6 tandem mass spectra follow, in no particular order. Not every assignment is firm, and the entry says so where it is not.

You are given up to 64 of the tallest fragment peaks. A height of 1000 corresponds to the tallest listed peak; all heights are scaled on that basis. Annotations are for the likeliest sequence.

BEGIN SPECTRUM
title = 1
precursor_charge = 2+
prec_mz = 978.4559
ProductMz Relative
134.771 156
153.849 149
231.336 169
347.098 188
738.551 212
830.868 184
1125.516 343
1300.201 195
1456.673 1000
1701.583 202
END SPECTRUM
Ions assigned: 1125.52 y8 | 1456.67 y11
First choice: SVANGAPAYWNNPYFER (prob. 0.60)

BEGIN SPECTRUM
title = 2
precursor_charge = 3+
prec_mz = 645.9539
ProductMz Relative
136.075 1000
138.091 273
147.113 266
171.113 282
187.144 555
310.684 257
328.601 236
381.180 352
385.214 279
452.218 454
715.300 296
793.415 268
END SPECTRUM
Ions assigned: 147.11 y1 | 381.18 y3 | 452.22 y4 | 715.30 y13++ | 187.14 a2 | 171.11 internal GI | 136.08 imm Y
First choice: ITYEGPTYDC(cam)NGIASM(ox)K (prob. 0.90)
Modifications: carbamidomethylation on C10 and oxidation on M16 | Backbone bonds with an ion: 4 of 16 | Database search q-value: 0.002 | Protein match: SprB (sprB, A1E5U5) | Residues: 616-632 | Order not shown by the fragments: I1-E4, G5-I13, S15-M16

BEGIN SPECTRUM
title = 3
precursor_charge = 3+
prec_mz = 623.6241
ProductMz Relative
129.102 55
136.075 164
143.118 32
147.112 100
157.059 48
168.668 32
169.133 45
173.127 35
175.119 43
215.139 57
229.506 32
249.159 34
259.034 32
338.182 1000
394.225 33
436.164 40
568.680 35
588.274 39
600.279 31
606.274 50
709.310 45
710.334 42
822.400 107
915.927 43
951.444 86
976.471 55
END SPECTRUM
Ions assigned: 147.11 y1 | 709.31 y6 | 822.40 y7 | 951.44 y8 | 129.10 y1-H2O | 136.08 imm Y
First choice: ETVYNDPVEIAQDM(ox)TK (prob. 0.90)
Modifications: oxidation on M14 | Backbone bonds with an ion: 4 of 15 | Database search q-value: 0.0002 | Protein match: 5'-nucleotidase (SAMN05444388_104103, A0A1M6V6T4) | Residues: 188-203 | Order not shown by the fragments: E1-V8, A11-T15

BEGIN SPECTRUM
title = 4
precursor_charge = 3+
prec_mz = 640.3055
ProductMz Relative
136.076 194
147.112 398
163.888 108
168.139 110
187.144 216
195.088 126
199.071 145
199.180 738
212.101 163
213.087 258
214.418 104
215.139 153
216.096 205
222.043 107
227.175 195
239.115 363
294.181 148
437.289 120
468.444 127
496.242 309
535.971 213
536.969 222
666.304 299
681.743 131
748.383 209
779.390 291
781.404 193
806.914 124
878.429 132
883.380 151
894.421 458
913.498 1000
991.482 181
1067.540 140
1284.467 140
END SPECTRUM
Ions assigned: 147.11 y1 | 294.18 y2 | 666.30 y5 | 779.39 y6 | 894.42 y7 | 991.48 y8 | 496.24 y8++ | 216.10 b2 | 199.07 b2-NH3
First choice: TNQELLDNPDIEDQFK (prob. 0.90)
Modifications: none | Backbone bonds with an ion: 7 of 15 | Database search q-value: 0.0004 | Protein match: D-alanyl-D-alanine carboxypeptidase (SAMN05444388_110100, A0A1M5SQX5) | Residues: 59-74 | Order not shown by the fragments: T1-N2, Q3-N8, E12-Q14

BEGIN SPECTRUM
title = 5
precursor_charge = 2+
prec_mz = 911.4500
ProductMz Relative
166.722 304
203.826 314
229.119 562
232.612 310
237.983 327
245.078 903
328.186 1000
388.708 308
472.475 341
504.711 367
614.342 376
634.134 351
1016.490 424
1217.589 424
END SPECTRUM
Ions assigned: 614.34 y5 | 1016.49 y9 | 229.12 b2 | 328.19 b3
First choice: DIVFMSLAEDSPEQLK (prob. 0.90)
Modifications: none | Backbone bonds with an ion: 4 of 15 | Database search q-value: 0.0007 | Protein match: Thiol-disulfide isomerase or thioredoxin (SAMN05444388_10221, A0A1M5IB72) | Residues: 180-195 | Order not shown by the fragments: D1-I2, F4-L7, A8-S11, P12-K16

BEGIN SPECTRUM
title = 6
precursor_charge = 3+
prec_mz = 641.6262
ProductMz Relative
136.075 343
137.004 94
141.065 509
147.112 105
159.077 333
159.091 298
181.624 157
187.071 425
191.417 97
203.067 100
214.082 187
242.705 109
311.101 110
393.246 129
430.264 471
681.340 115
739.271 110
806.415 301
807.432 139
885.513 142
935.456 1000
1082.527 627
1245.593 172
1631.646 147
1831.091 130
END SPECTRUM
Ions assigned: 147.11 y1 | 393.25 y3 | 806.42 y6 | 935.46 y7 | 1082.53 y8 | 1245.59 y9 | 187.07 b2 | 159.08 a2 | 203.07 internal DS | 136.08 imm Y
First choice: ADSGSIM(ox)YFEFEHVFK (prob. 0.90)
Modifications: oxidation on M7 | Backbone bonds with an ion: 7 of 15 | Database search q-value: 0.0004 | Order not shown by the fragments: A1-D2, S3-M7, F11-H13, V14-F15

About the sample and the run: The sample was sourced from Flavobacterium johnsoniae. Digestion of the proteins employed trypsin. The data come from Q Exactive Plus. Fragments with a clear isotope pattern were recalculated as singly charged ions.